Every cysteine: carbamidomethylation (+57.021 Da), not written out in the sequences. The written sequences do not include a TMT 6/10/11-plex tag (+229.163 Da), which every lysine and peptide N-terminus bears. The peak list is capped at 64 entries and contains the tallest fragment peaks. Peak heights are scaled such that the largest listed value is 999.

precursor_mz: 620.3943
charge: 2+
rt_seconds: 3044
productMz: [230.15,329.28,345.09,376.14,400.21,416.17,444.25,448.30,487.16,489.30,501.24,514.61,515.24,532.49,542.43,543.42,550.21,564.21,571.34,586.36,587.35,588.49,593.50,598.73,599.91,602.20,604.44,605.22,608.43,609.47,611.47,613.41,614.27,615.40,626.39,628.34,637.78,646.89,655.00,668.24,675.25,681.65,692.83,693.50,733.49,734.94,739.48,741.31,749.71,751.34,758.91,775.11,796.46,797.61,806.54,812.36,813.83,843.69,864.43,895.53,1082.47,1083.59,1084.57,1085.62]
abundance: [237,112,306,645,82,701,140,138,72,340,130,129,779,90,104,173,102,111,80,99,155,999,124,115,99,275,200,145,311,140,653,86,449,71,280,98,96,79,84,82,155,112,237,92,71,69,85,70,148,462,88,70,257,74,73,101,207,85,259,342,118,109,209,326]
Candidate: DVGLHLK
Confidence in the match: 65%
Not ruled out: DVGLHIK, 35%
I/L variants: identical fragment masses.
Observed mass: 1238.774 Da
Fragment matches (top candidate): y1 (376.14); y2 (489.30); y3 (626.39); y4 (739.48); y5 (796.46); y6 (895.53); y6 2+ (448.30); b1 (345.09); b2 (444.25); b3 (501.24); b4 (614.27); b5 (751.34); b6 (864.43); y3-H2O (608.43); b5-H2O (733.49); a2 (416.17); prec-H2O 2+ (611.47); y3-H2O M+1 (609.47); b4 M+1 (615.40); y5 M+1 (797.61)

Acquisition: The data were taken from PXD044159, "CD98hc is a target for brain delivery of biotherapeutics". Sample: Homo sapiens. Digestion was done with trypsin. Mass spectrometer Orbitrap Fusion, fragmentation CID. Fragment tolerance: 0.5 m/z.